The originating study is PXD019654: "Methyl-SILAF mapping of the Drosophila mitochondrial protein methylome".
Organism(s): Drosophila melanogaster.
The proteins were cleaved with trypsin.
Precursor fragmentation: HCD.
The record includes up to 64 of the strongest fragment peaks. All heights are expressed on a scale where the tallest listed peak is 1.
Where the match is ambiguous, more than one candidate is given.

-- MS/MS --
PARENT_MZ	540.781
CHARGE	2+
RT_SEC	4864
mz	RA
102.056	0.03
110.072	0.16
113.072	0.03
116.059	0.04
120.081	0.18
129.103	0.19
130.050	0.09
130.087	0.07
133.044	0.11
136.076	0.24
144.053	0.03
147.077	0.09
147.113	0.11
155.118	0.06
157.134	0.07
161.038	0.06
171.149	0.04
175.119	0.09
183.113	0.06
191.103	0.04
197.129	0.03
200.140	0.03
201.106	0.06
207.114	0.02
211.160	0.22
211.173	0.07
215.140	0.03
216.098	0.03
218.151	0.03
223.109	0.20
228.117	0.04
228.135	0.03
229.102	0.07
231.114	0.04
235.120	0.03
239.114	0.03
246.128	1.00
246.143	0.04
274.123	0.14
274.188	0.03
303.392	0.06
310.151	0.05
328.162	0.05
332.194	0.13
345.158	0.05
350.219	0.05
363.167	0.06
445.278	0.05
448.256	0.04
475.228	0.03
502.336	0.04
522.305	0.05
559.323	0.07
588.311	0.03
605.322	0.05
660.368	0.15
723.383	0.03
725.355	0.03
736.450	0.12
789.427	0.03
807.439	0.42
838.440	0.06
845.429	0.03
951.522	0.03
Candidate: C[Carbamidomethyl]IFTNINAK [99%]
PTMs: carbamidomethylation on C1
Elemental formula: C47H77N13O14S
Theoretical neutral mass: 1079.5434 Da
Matched intensity: 51%
Backbone bonds with an ion: 7 of 8
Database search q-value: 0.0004
Order taken from the database: C1-I2
Peak labels:
120.081: Imm-F
129.103: y(1)-H2O
130.087: y(1)-NH3
133.044: a(1)
147.113: y(1)
200.140: y(2)-H2O
216.098: internal TN
218.151: y(2)
228.135: internal NI
246.128: a(2)
274.123: b(2)
332.194: y(3)
345.158: internal FTN-H2O
363.167: internal FTN
445.278: y(4)
559.323: y(5)
660.368: y(6)
789.427: y(7)-H2O
807.439: y(7)